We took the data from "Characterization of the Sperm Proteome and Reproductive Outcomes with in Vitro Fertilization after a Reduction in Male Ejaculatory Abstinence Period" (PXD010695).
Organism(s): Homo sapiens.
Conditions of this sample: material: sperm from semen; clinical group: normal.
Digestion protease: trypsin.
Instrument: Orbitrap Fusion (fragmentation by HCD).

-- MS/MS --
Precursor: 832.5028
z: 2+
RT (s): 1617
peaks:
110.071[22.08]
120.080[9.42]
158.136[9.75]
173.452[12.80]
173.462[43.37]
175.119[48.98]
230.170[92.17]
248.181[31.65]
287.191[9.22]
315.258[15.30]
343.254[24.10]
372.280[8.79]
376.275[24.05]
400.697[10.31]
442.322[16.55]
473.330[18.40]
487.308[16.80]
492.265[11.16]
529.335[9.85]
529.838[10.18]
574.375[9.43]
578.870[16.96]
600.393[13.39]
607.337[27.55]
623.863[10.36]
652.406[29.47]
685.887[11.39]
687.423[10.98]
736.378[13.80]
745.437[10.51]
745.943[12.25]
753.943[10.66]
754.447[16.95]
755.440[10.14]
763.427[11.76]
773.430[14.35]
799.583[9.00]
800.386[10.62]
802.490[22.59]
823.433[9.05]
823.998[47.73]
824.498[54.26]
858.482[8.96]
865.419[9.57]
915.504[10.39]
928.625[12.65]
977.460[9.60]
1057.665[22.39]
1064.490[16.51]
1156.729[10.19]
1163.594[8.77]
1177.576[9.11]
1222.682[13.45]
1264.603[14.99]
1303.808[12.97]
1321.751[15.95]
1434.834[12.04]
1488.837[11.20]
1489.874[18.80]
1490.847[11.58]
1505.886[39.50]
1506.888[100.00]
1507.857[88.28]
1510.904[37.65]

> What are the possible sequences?
[TMT6plex]-LVK[TMT6plex]EEVFWR
Confidence: confident, 99%
Competing matches: none found

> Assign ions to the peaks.
230.170: tag ion
824.498: precursor-17^2 isotope
175.119: y1
823.998: precursor-17^2
652.406: b7^2
607.337: y4
343.254: b1
1057.665: b5
1489.874: b8
578.870: b6^2
442.322: b2
1321.751: y8
315.258: a1
736.378: y5
1222.682: y7
1303.808: b7
928.625: b4
745.943: b8^2 isotope
745.437: b8^2
1156.729: b6
529.838: b5^2 isotope
529.335: b5^2
865.419: y6
120.080: Imm-F
799.583: b3
Likely interfering peptide: [TMT6plex]-GLSISGNGPC[Carbamidomethyl]LGFR/2 at m/z 832.45, with b3 487.308, b4 600.393, b5 687.423, b7 858.482, b8 915.504, y9 977.460, y10 1064.490, y11 1177.576, y12 1264.603